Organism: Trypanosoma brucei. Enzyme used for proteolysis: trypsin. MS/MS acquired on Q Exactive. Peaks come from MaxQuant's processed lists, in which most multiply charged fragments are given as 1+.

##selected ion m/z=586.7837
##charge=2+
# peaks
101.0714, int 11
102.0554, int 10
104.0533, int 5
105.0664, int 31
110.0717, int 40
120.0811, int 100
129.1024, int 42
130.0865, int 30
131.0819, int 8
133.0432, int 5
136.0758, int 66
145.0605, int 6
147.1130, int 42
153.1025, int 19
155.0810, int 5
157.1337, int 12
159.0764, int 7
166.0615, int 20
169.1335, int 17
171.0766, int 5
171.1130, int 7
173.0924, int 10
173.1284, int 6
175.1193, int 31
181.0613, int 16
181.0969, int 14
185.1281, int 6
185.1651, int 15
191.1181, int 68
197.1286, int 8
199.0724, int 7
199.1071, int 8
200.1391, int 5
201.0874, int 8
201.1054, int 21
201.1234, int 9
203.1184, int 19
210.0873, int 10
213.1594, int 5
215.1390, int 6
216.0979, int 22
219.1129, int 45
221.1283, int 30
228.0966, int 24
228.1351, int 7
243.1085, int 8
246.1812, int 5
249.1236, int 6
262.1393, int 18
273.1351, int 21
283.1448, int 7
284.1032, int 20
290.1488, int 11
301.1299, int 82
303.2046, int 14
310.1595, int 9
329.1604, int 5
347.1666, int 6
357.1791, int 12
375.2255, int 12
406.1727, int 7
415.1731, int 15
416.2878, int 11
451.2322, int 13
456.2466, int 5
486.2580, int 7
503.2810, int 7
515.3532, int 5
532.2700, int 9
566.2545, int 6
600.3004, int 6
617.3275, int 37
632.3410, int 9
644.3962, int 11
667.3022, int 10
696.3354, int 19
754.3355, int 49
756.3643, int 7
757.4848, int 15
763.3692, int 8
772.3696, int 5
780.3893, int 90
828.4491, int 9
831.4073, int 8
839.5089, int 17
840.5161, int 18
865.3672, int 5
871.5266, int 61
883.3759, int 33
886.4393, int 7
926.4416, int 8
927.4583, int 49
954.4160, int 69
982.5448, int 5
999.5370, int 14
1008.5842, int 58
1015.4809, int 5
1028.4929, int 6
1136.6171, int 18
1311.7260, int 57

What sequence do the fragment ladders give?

The precursor sits at m/z 586.7837 with charge 2+, so the neutral mass is 1171.553 Da.

We read the y series from the C-terminus, starting from water plus a proton (19.018):
y1 147.1130: +128.0952 = K
y2 262.1393: +115.0263 = D
y3 375.2255: +113.0862 = L/I
y4 503.2810: +128.0555 = Q
y5 617.3275: +114.0465 = N
y6 780.3893: +163.0618 = Y
y7 927.4583: +147.0690 = F
y8 1028.4929: +101.0346 = T
Delta (MH+ - last y): 144.07 = possibly G + S

Combined: {144.07}TFYNQLDK. These steps give only the mass of each gap. L stands for leucine or isoleucine, which have the same mass.

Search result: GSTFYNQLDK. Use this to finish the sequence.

The gap of 144.07 is GS, calculated 144.053.
The peptide's calculated mass is 1171.551 Da.

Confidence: very high, 99%
Peak identities:
ion	m/z
imm. Q	101.07
imm. F	120.08
y1-H2O	129.10
y1-NH3	130.09
imm. Y	136.08
b2	145.06
y1	147.11
b3-H2O	228.10
y2	262.14
int QLD	357.18
y3	375.23
int YNQ	406.17
y4-NH3	486.26
y4	503.28
y5-NH3	600.30
y5	617.33
y6-NH3	763.37
y6	780.39
y7	927.46
y8	1028.49